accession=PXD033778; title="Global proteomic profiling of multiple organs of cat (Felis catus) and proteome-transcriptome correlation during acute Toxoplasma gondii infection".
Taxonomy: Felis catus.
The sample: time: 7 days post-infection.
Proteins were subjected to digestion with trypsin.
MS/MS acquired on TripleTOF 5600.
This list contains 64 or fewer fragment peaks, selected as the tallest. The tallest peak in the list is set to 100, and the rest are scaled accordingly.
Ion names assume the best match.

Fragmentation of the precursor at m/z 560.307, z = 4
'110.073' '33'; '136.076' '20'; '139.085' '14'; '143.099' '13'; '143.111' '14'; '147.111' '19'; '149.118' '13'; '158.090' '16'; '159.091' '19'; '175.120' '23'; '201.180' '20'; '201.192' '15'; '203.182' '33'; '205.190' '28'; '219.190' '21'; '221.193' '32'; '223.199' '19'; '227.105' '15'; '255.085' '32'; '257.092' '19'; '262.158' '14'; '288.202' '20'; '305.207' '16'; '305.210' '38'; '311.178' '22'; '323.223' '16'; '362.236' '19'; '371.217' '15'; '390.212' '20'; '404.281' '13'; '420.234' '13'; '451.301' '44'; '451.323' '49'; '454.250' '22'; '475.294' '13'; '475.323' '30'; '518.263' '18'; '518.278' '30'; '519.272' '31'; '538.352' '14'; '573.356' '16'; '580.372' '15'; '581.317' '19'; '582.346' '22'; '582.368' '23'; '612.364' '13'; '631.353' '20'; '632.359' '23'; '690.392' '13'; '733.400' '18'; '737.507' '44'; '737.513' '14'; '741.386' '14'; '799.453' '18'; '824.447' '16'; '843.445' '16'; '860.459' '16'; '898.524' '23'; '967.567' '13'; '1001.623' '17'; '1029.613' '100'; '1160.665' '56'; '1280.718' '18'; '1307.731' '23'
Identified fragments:
136.076	Y immonium
158.090	y_1-NH3
175.120	y_1
390.212	y_3
518.263	y_4
631.353	y_5
737.513	b_1
843.445	y_7-NH3
860.459	y_7
1001.623	a_3
1029.613	b_3
1160.665	b_4
1307.731	b_5
Matches:
* [+304.2054]-K[+304.2054]YEMFAQTLQQSR (prob. 0.99)
PTMs: an iTRAQ 8-plex tag on the N-terminus and an iTRAQ 8-plex tag on K1
Intensity explained: 25%
Protein match: Transitional endoplasmic reticulum ATPase (VCP, A0ABI7XMA1)
Protein positions: 695-707
Neutral mass: 2237.199 Da